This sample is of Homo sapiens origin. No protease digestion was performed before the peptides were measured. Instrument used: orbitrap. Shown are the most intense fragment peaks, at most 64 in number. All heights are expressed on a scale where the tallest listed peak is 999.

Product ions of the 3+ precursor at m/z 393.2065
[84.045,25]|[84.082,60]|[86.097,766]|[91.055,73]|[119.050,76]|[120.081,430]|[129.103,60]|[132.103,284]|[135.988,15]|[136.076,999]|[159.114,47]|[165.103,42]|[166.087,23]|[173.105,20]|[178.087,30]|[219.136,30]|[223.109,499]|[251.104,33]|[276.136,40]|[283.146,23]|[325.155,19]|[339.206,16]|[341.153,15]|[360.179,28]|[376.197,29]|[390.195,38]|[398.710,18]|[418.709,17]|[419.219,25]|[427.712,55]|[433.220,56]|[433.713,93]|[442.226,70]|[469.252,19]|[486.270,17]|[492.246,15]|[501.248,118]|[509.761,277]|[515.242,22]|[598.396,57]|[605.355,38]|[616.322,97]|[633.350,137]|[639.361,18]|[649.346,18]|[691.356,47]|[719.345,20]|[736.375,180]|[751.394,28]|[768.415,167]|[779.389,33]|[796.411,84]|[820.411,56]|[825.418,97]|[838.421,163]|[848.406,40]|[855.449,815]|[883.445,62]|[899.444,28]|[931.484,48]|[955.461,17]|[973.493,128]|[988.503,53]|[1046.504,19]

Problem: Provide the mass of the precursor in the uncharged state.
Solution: First m/z − 1.00728, then × 3: 1176.598 Da.

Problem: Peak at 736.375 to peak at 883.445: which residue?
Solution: A gap of 147.070 fits phenylalanine (F), residue mass 147.068.

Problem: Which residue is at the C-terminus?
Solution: It is leucine or isoleucine (L/I).

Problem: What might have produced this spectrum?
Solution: SYKRSNFYI - 0.90

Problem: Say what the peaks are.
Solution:
mz,ion
84.082,imm K-17
86.097,imm L/I
120.081,imm F
132.103,y(1)
136.076,imm Y
223.109,a(2)
251.104,b(2)
360.179,b(6)-17(2+)
433.220,b(7)-18(2+)
433.713,b(7)-17(2+)
515.242,b(8)-17(2+)
719.345,b(6)-17
736.375,b(6)
855.449,a(7)
883.445,b(7)
1046.504,b(8)